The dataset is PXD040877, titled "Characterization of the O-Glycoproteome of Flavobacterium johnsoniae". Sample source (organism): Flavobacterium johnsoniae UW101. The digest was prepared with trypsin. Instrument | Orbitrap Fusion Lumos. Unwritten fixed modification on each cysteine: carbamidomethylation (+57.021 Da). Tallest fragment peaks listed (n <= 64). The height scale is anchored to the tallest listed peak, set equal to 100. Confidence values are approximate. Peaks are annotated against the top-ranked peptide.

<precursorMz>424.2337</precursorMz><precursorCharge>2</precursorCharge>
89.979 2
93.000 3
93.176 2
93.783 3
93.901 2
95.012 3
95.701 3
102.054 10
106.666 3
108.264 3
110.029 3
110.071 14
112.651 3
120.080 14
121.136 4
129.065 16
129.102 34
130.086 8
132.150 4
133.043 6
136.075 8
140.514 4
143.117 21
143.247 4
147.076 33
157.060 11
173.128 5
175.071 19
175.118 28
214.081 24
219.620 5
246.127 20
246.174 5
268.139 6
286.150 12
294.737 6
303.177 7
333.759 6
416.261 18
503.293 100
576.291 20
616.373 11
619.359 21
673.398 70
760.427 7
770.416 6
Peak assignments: 147.076 [a(2)]; 157.060 [b(2)-18]; 175.071 [b(2)]; 175.118 [y(1)]; 214.081 [b(3)-18]; 286.150 [y(2)-17]; 303.177 [y(2)]; 416.261 [y(3)]; 503.293 [y(4)]; 616.373 [y(5)]; 673.398 [y(6)]; 760.427 [y(7)]
Putative IDs: {"SSGISLQR": "99%"}
Bonds covered: 7 of 7
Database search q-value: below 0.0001
Protein: Permease YjgP/YjgQ family protein (Fjoh_2110, A5FI33)
Protein positions: 91-98
Neutral mass: 846.453 Da